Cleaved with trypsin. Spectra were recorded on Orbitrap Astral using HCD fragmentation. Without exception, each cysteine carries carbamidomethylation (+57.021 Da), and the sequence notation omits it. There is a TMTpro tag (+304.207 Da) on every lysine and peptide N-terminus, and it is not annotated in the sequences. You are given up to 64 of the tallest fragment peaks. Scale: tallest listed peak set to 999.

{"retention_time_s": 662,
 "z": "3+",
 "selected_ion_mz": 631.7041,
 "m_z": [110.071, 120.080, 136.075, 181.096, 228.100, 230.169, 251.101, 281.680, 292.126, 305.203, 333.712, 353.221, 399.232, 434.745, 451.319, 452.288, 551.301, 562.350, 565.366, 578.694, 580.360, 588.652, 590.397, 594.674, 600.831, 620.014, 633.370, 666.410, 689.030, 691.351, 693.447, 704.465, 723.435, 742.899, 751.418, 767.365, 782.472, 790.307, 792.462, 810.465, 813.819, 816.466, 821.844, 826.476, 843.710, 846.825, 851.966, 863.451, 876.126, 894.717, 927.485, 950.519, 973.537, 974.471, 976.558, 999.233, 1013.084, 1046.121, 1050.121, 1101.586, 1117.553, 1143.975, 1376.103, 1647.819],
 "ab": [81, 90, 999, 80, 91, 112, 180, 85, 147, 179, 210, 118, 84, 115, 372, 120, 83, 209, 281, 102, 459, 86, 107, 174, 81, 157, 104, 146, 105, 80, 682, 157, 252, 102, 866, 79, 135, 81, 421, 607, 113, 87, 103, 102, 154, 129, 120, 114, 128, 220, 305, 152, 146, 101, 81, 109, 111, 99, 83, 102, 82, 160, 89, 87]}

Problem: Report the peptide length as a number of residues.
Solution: It has 11 residues.

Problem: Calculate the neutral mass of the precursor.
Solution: 1892.090 Da, which is the difference m/z − 1.00728 multiplied by 3.

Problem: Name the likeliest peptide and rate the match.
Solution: FLTGSYQVLEK, probability 0.99

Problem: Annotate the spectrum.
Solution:
Y immonium 136.075
y3 693.447
b5 810.465
y2 580.360
b5-H2O 792.462
y1 451.319
b2 565.366
b4 723.435
y2-H2O 562.350
internal SY 251.101
internal YQ 292.126
b6 973.537
b3 666.410
a5 782.472
b7 1101.586
F immonium 120.080
y2-H2O^2+ 281.680

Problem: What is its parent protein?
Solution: Arf-GAP with GTPase, ANK repeat and PH domain-containing protein 2 (AGAP2, Q99490), residues 426 to 436.

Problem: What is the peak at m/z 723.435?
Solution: The ion b4 gives the peak at m/z 723.435; it corresponds to the first 4 residues (FLTG), charge 1+.

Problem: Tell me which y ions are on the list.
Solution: y1, y2 and y3.